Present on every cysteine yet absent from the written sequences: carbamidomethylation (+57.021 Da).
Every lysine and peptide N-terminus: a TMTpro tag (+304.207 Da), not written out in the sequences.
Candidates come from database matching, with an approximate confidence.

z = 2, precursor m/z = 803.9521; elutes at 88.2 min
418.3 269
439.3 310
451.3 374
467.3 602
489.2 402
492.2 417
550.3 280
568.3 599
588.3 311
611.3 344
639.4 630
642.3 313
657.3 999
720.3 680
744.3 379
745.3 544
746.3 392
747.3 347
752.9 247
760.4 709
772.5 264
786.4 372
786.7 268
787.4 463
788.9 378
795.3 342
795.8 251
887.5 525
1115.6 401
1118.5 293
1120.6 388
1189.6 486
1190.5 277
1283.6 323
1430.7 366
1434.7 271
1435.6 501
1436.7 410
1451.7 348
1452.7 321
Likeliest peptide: IAVIADLDTESR
ID confidence: very strong, 99%
Modifications: only the fixed ones
Calculated monoisotopic mass: 1605.8898 Da
Error: -0.1 ppm
Intensity explained: 28%
Bonds covered: 6 of 11
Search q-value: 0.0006
Residues whose order the peaks leave open: I4-A5, L7-D8, T9-R12
Peak assignments:
418.3 269 b1
439.3 310 none
451.3 374 none
467.3 602 none
489.2 402 b2
492.2 417 y4
550.3 280 none
568.3 599 none
588.3 311 b3
611.3 344 none
639.4 630 none
642.3 313 none
657.3 999 none
720.3 680 y6
744.3 379 none
745.3 544 none
746.3 392 none
747.3 347 none
752.9 247 none
760.4 709 none
772.5 264 b5
786.4 372 none
786.7 268 none
787.4 463 none
788.9 378 none
795.3 342 none
795.8 251 precursor-NH3^2+
887.5 525 b6
1115.6 401 b8
1118.5 293 y10
1120.6 388 none
1189.6 486 y11
1190.5 277 y11 M+1
1283.6 323 none
1430.7 366 none
1434.7 271 none
1435.6 501 none
1436.7 410 none
1451.7 348 none
1452.7 321 none

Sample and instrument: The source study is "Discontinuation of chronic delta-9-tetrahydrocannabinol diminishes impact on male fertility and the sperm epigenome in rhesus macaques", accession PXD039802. The sample material stems from Macaca mulatta. Sample conditions: run type: fraction series; material: seminal fluid; mixed conditions: pre-THC, moderate THC, heavy THC and post-discontinuation samples plus pooled reference. Digested with trypsin. Instrument = Orbitrap Fusion. Fragment m/z values are accurate only to about 0.5.